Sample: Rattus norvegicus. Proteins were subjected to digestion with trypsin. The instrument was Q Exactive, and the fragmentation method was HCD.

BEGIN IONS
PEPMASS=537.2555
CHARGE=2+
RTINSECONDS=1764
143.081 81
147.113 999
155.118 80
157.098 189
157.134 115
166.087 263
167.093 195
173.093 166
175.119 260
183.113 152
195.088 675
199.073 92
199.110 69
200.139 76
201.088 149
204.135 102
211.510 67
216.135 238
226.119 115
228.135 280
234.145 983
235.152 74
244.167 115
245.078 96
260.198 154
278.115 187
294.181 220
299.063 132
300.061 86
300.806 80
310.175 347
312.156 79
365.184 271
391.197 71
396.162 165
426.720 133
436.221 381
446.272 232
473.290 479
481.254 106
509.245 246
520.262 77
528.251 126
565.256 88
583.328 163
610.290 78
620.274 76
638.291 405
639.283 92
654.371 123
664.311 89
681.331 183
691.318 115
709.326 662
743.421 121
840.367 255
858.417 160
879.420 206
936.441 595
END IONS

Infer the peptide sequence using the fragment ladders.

Taking the precursor at m/z 537.2555 with its charge of 2+, we get a neutral mass of 1072.496 Da.

y ladder (C-terminus first), start = water + proton (19.018):
y1 147.113: +128.095 = K
y2 234.145: +87.032 = S
y3 365.184: +131.039 = M
y4 436.221: +71.037 = A
y5 565.256: +129.035 = E
y? 879.420: +314.164 = tentatively K + W, order unknown
y? 936.441: +57.021 = G
Spacing between the final y ion and MH+: 137.06 = H

b fragments, read from the N-terminus, starting with one proton (1.007):
b2 195.088: +194.081 = tentatively G + H, order unknown
b4 396.162: +201.074 = tentatively N + S, order unknown
b5 509.245: +113.083 = L/I
b6 638.291: +129.046 = E
b7 709.326: +71.035 = A
b8 840.367: +131.041 = M
Spacing between the final b ion and MH+ minus water: 215.13 = tentatively K + S, order unknown

So far the sequence reads HG[201.074 Da]LEAMSK, with masses in place of the unread parts. Any L could be I.

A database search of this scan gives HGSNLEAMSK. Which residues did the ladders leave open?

The gap of 201.074 is SN, calculated 201.075.
Its calculated mass is 1072.497 Da, and the precursor gives 1072.496.

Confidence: high
Annotated peaks: 147.113 y1; 167.093 a2; 173.093 int. EA-CO; 195.088 b2; 200.139 int. NL-CO; 201.088 int. EA; 216.135 y2-H2O; 228.135 int. NL; 234.145 y2; 365.184 y3; 396.162 b4; 436.221 y4; 481.254 a5; 509.245 b5; 528.251 p-H2O++; 565.256 y5; 610.290 a6; 620.274 b6-H2O; 638.291 b6; 681.331 a7; 691.318 b7-H2O; 709.326 b7; 840.367 b8; 879.420 y8; 936.441 y9